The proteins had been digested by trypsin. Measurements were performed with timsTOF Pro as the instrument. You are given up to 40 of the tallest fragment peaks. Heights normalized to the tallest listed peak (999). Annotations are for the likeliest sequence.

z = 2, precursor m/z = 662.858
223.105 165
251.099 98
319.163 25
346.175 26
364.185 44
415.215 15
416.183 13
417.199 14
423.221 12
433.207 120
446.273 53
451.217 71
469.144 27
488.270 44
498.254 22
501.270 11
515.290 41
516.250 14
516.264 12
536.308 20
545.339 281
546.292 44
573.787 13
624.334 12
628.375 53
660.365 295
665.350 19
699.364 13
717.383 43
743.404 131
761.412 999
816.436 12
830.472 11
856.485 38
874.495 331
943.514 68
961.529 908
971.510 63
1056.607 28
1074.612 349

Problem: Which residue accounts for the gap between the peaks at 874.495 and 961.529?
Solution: The gap is 87.034, which matches serine (S), residue mass 87.032.

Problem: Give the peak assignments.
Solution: 446.273 y4+, 545.339 y5+, 660.365 y6+, 761.412 y7+, 874.495 y8+, 961.529 y9+, 1074.612 y10+, 251.099 b2+, 364.185 b3+, 451.217 b4+, 665.350 b6+, 743.404 y7-H2O+, 856.485 y8-H2O+, 943.514 y9-H2O+, 1056.607 y10-H2O+, 346.175 b3-H2O+, 433.207 b4-H2O+, 546.292 b5-H2O+, 223.105 a2+, 423.221 a4+, 415.215 int(DVSL), 417.199 int(SITD)

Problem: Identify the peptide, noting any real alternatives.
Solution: SYLSITDVSLAR
Conf.: 0.99
Could also be: none close

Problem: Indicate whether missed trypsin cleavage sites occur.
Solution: None present.

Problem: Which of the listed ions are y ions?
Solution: y4, y5, y6, y7, y8, y9 and y10.

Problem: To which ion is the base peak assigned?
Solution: m/z 761.412 is labelled y7+, which refers to the last 7 residues (TDVSLAR), charge 1+.